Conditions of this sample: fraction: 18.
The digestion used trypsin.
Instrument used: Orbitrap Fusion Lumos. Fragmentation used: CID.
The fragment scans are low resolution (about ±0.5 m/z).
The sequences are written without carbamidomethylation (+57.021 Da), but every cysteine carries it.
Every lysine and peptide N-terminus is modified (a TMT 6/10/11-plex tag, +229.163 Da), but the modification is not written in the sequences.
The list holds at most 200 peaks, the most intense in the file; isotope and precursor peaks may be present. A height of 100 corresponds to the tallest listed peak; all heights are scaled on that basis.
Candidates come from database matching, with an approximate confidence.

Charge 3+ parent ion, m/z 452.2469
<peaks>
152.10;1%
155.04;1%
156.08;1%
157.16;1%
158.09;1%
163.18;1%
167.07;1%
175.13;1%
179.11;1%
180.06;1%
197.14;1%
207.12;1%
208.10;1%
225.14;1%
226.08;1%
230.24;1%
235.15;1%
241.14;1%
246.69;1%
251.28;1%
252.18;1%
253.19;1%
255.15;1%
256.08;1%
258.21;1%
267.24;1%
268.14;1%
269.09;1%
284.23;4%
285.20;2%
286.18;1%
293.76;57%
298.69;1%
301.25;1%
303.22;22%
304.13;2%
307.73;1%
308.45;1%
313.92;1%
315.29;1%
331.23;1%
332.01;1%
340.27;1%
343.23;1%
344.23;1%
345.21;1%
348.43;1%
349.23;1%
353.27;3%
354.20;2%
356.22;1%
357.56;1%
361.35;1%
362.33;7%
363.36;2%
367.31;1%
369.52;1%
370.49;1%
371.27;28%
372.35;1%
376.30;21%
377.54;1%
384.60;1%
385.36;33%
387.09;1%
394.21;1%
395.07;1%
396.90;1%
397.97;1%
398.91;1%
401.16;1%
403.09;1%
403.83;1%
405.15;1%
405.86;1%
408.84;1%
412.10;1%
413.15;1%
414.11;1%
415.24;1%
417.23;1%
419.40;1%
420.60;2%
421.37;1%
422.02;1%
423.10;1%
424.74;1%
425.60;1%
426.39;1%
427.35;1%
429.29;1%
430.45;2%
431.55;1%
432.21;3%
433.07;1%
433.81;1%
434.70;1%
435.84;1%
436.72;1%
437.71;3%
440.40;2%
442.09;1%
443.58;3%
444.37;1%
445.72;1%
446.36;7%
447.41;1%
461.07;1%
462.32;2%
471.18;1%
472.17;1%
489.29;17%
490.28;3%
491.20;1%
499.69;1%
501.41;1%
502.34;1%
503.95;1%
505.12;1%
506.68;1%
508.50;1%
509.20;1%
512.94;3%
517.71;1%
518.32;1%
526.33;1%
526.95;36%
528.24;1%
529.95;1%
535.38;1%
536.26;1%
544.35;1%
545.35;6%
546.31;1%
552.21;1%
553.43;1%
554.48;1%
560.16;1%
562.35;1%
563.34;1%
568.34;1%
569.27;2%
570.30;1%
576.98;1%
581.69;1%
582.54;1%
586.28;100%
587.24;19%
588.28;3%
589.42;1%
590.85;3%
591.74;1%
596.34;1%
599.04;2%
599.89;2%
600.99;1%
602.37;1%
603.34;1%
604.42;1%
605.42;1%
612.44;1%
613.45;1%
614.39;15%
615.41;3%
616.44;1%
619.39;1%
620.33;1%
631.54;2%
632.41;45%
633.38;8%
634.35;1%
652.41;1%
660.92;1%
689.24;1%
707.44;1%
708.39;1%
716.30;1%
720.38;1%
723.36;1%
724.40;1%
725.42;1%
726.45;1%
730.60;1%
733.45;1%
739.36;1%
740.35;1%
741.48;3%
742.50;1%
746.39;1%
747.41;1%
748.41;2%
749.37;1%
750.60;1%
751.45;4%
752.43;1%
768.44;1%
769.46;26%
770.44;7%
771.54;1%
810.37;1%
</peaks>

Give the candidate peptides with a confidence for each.
LTTSHPGEQR
P(correct): 0.99
Also possible: none close

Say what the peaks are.
293.76 (y5^2), 303.22 (y2), 353.27 (y6-18^2), 362.33 (y6^2), 376.30 (b5-18^2), 385.36 (b5^2), 432.21 (y3), 433.07 (y3+i), 462.32 (b7^2), 489.29 (y4), 490.28 (y4+i), 526.95 (b8^2), 545.35 (b3), 546.31 (b3+i), 586.28 (y5), 587.24 (y5+i), 590.85 (b9^2), 614.39 (b4-18), 615.41 (b4-18+i), 632.41 (b4), 633.38 (b4+i), 751.45 (b5-18), 752.43 (b5-18+i), 769.46 (b5), 770.44 (b5+i)

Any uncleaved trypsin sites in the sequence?
None present.

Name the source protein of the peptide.
LisH domain-containing protein ARMC9 (ARMC9, Q7Z3E5), residues 344 to 353.